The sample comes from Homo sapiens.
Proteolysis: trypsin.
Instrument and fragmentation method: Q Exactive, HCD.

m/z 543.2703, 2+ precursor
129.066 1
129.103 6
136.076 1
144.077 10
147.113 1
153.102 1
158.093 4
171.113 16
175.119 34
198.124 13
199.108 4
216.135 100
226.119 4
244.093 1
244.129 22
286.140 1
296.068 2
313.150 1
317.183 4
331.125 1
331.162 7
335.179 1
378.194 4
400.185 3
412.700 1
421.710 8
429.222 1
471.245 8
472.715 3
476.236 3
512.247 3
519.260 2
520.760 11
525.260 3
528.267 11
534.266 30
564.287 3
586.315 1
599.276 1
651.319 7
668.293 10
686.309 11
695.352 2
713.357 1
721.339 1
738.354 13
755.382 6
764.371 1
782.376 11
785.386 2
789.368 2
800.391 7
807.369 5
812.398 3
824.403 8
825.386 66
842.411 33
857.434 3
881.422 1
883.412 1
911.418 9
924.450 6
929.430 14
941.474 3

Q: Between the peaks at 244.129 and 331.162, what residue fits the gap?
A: The observed gap, 87.033, agrees with the residue mass of serine (S), 87.032.

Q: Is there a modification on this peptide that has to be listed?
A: Yes. Reportable: carbamidomethylation on the N-terminus.

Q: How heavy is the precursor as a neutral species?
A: 1084.526 Da, obtained as 2 × (m/z − 1.00728).

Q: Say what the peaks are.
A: a2 (216.14) | y7-NH3 (825.39) | y1 (175.12) | y7 (842.41) | p-H2O^2 (534.27) | b2 (244.13) | y6-NH3 (738.35) | b8 (911.42) | y7^2 (421.71) | y8^2 (471.25) | y7-H2O (824.40) | b3 (331.16) | y5-NH3 (651.32) | y6 (755.38) | y8-NH3 (924.45) | b2-H2O (226.12) | y6^2 (378.19) | y1-NH3 (158.09) | y4-NH3 (564.29) | b4-H2O (400.19) | y8 (941.47) | b3-H2O (313.15) | Imm-Y (136.08) | y7-H2O^2 (412.70)

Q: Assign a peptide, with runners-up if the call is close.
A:
  [Carbamidomethyl]-SVSSSSYRR (90%)